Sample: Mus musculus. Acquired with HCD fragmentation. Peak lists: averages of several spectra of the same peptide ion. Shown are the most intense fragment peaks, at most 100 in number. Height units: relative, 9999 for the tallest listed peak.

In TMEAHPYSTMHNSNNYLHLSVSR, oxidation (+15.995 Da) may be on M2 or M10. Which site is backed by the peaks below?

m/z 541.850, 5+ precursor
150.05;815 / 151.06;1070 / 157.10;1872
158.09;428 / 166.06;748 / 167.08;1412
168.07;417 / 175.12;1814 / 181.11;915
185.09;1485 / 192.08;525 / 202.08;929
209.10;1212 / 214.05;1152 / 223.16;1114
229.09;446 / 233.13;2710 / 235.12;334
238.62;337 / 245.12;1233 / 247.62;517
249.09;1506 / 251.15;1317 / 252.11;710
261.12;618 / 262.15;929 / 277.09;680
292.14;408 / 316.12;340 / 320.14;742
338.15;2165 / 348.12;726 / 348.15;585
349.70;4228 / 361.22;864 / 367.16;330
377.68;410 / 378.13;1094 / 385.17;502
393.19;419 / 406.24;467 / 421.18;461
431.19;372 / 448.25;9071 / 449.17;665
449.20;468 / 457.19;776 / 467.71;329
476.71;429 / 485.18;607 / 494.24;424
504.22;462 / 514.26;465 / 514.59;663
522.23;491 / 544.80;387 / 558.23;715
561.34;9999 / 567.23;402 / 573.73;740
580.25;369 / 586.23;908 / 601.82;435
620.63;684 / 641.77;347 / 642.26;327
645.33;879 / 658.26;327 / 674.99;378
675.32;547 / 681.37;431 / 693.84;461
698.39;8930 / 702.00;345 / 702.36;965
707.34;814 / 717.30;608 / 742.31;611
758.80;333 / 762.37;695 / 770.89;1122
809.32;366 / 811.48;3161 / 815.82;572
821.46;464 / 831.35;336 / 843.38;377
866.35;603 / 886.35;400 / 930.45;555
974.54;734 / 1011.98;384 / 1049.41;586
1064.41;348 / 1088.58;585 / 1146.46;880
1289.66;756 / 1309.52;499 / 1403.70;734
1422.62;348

On the basis of b_2+ at 249.09, b_3+ at 378.13 and b_5+ at 586.23, the site that fits is M2, not M10. The site is M2: TM(+15.99)EAHPYSTMHNSNNYLHLSVSR.

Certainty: confident, 99%
What each peak is: 175.12 y_1+; 262.15 y_2+; 361.22 y_3+; 448.25 y_4+; 561.34 y_5+; 698.39 y_6+; 349.70 y_6++; 811.48 y_7+; 406.24 y_7++; 974.54 y_8+; 1088.58 y_9+; 544.80 y_9++; 601.82 y_10++; 1289.66 y_11+; 645.33 y_11++; 1403.70 y_12+; 702.36 y_12++; 770.89 y_13++; 514.26 y_13+++; 930.45 y_16++; 620.63 y_16+++; 1011.98 y_17++; 674.99 y_17+++; 707.34 y_18+++; 249.09 b_2+; 378.13 b_3+; 449.17 b_4+; 586.23 b_5+; 809.32 b_14++; 866.35 b_15++; 158.09 y_1-NH3+; 245.12 y_2-NH3+; 681.37 y_6-NH3+; 693.84 y_12-NH3++; 762.37 y_13-NH3++; 185.09 b_2-CH4SO+; 385.17 b_4-CH4SO+; 522.23 b_5-CH4SO+; 558.23 a_5+; 181.11 AH-CO internal; 202.08 NS internal; 209.10 AH internal; 223.16 LH-CO internal; 229.09 NN internal; 233.13 PY-CO internal; 235.12 HP internal; 251.15 LH internal; 252.11 HN internal; 261.12 PY internal; 277.09 M(+15.99)E internal; 316.12 NSN internal; 320.14 EAH-H2O internal; 338.15 EAH internal; 348.12 M(+15.99)EA internal; 348.15 PYS internal; 449.20 PYST internal; 457.19 STMH internal; 485.18 M(+15.99)EAH internal; 580.25 PYSTM internal; 717.30 PYSTMH internal; 514.59 y_13+++ iso1; 675.32 y_17+++ iso1